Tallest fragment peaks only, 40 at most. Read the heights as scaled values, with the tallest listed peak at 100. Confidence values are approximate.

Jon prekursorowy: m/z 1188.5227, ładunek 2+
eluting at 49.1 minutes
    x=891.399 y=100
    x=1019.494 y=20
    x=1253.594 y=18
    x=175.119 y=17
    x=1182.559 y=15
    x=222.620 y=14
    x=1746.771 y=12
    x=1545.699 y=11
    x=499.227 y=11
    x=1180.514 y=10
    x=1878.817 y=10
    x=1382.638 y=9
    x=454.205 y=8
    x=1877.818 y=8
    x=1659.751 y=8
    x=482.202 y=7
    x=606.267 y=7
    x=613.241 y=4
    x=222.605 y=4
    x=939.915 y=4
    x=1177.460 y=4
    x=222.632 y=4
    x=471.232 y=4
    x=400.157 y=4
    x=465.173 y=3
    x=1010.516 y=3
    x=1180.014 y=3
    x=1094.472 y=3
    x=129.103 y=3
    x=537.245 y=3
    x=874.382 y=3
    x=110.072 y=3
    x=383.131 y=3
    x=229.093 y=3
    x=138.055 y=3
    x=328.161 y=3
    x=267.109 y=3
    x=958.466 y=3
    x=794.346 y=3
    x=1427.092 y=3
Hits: {"GNNNVMSNYEAYKPSTGAMGDR": 0.99}
Mods: none; Molecular formula: C97H150N30O36S2; Error: +1.6 ppm; Explained intensity: 79%; From protein: ATP-dependent RNA helicase DDX42 (DDX42, Q86XP3); Position in protein: 674-695; Protein's organism: Homo sapiens; Observed mass: 2375.031 Da; Order not fixed by the main ion series: G1-N4, S15-T16, G17-D21
Peaks accounted for: 175.12 -> y1 | 229.09 -> int(NN) | 328.16 -> int(NNV) | 383.13 -> b4-NH3 | 400.16 -> b4 | 471.23 -> a5 | 482.20 -> b5-NH3 | 499.23 -> b5 | 606.27 -> y6 | 613.24 -> b6-NH3 | 794.35 -> y8 | 891.40 -> y9 | 1019.49 -> y10 | 1094.47 -> y20-NH3++ | 1177.46 -> b11-NH3 | 1180.01 -> precursor-NH3++ | 1182.56 -> y11 | 1253.59 -> y12 | 1382.64 -> y13 | 1545.70 -> y14 | 1659.75 -> y15 | 1746.77 -> y16 | 1877.82 -> y17 | 1878.82 -> y17 13C

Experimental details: The sample material stems from Homo sapiens. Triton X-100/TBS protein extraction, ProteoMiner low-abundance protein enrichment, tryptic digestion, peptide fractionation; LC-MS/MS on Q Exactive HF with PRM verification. Sample details: material: kidney tissue; method: LC-MS/MS, Q Exactive HF. The peptides result from digestion with trypsin. Fragment ions were generated by HCD.